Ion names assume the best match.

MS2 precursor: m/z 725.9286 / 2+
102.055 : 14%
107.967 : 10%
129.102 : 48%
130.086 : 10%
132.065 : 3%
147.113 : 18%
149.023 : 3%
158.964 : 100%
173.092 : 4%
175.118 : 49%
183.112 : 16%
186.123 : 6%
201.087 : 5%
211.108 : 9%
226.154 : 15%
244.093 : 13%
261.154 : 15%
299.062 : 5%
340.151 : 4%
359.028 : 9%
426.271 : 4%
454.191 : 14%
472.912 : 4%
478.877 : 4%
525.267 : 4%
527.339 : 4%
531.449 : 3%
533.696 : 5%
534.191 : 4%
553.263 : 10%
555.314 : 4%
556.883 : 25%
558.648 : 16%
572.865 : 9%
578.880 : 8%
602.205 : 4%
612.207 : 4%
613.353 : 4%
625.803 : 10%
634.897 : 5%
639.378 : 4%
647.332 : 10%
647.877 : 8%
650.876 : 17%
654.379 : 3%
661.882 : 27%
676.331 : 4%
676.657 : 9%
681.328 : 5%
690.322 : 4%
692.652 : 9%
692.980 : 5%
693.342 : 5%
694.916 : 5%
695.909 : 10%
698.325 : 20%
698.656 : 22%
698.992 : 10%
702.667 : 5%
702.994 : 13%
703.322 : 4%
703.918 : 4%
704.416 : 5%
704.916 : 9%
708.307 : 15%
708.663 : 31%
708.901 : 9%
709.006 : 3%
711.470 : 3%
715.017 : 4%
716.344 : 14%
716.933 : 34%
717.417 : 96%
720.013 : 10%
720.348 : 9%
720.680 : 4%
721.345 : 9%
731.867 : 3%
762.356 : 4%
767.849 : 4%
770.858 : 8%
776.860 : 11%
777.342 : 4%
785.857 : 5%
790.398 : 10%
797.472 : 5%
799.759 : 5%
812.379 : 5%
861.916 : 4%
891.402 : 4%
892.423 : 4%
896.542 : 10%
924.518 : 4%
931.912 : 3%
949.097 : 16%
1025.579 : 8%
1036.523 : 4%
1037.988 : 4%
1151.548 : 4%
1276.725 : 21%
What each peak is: 102.055 -> imm E, 175.118 -> y1, 226.154 -> b2, 426.271 -> b4, 527.339 -> y4, 555.314 -> b5, 613.353 -> y11^2, 654.379 -> b6, 661.882 -> y12^2, 717.417 -> p-17^2, 797.472 -> y7, 896.542 -> y8, 924.518 -> b9, 1025.579 -> y9, 1276.725 -> b12
Peptide: KPTVEVAAQPVRR
Match confidence: 0.98
Competing matches: none found
Modifications: none | Error: +0.7 ppm | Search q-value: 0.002 | Stretches of unproven order: T3-V4, A7-Q9, P10-R12

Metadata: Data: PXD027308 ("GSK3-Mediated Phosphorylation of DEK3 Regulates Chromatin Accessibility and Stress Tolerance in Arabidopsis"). Derived from Arabidopsis thaliana. Experimental condition: material: seedling nuclei; time: 10 days old; genotype: DEK3 T313D-GFP (phospho-mimic); treatment: GFP immunoprecipitation; extract: anti-GFP pull-down of cross-linked nuclear extract. Digestion: trypsin. The fragmentation method was HCD, and the measurements were made on Q Exactive.